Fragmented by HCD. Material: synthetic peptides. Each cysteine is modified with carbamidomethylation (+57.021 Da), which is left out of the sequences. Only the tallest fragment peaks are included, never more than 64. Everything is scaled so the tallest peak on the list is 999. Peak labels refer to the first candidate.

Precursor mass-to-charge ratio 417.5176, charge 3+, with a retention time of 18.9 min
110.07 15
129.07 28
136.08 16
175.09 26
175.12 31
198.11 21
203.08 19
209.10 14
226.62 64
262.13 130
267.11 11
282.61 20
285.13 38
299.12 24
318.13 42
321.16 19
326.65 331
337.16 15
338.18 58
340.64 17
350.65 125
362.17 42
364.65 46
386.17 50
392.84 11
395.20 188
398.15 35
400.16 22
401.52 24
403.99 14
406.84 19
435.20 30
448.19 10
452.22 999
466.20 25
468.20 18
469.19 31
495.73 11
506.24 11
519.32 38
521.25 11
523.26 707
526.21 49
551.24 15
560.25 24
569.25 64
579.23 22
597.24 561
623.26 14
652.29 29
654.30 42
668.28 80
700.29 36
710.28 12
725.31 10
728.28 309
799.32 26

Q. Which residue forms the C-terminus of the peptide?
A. That is arginine (R).

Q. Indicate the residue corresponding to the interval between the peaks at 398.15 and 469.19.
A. Measured gap 71.04 versus residue mass 71.04: a match to alanine (A).

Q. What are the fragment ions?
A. 175.12: y(1) +R, 338.18: y(2) +Y, 395.20: y(3) +G, 198.11: y(3)^2+, 452.22: y(4) +G, 226.62: y(4)^2+, 523.26: y(5) +A, 262.13: y(5)^2+, 654.30: y(6) +M, 495.73: y(10)^2+, 560.25: y(11)^2+ +E, 398.15: b(3) +MEH, 469.19: b(4) +A, 526.21: b(5) +G, 597.24: b(6) +A, 299.12: b(6)^2+, 728.28: b(7) +M, 364.65: b(7)^2+, 799.32: b(8) +A, 400.16: b(8)^2+, 321.16: y(2)-NH3, 435.20: y(4)-NH3, 506.24: y(5)-NH3, 551.24: y(11)-H2O^2+, 579.23: b(6)-H2O, 710.28: b(7)-H2O, 569.25: a(6), 700.29: a(7), 129.07: int AG, 175.09: int AM-CO, 203.08: int AM, 209.10: int HA, 267.11: int EH, 337.16: int HAGA, 110.07: H immonium, 136.08: Y immonium

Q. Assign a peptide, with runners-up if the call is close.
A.
1. MEHAGAMAGGYR (99%)

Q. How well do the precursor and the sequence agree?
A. The error is -1.8 ppm relative to the theoretical m/z of 417.5183.

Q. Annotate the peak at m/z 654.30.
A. The signal at m/z 654.30 is annotated y(6): the last 6 residues (MAGGYR), charge 1+.

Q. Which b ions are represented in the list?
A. b3, b4, b5, b6, b7 and b8.

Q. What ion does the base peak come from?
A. That's y(4) at m/z 452.22, in other words the last 4 residues (GGYR), charge 1+.